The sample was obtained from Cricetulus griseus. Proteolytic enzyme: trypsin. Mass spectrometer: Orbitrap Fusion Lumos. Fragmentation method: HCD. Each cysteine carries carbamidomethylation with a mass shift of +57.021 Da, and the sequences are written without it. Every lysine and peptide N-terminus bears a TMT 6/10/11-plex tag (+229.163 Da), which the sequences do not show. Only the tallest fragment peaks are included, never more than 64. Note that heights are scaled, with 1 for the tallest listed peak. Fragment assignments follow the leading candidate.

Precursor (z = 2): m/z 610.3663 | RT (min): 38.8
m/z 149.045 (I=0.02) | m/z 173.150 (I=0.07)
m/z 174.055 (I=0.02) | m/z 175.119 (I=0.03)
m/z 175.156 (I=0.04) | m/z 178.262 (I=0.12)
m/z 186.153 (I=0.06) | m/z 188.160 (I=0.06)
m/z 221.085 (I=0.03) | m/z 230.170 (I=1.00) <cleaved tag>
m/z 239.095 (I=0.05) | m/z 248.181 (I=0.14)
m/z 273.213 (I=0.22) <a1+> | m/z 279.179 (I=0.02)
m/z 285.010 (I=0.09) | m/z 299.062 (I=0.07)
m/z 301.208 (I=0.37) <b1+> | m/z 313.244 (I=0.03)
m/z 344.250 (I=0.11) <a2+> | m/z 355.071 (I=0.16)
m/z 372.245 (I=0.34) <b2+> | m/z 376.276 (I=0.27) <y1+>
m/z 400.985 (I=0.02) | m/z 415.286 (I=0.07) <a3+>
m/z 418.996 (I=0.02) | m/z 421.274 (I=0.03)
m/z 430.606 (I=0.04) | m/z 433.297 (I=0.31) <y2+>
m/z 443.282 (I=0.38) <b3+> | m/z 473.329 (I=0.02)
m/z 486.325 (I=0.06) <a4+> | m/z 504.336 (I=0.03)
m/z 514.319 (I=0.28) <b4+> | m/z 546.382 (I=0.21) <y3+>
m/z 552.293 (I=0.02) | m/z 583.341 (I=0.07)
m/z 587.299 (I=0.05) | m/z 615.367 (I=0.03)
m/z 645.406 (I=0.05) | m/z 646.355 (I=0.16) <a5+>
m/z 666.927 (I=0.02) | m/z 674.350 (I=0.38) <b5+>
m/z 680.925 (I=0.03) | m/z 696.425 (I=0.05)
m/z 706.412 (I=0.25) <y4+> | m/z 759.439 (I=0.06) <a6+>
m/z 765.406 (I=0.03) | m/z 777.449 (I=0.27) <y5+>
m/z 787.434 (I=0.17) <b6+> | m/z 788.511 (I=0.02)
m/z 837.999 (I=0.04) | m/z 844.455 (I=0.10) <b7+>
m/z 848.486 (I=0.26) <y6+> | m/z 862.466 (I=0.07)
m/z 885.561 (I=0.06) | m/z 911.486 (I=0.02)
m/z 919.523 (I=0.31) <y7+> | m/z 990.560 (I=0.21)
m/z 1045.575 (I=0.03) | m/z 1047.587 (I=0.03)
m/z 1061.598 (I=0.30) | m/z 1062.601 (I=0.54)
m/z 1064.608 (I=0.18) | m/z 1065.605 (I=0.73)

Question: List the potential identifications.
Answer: AAAACLGK
Assignment confidence: 0.99
Lower-ranked matches: n/a

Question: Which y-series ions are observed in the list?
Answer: y1, y2, y3, y4, y5, y6 and y7.

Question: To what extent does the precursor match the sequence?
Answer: Calculated m/z 610.3653 implies an error of +1.7 ppm.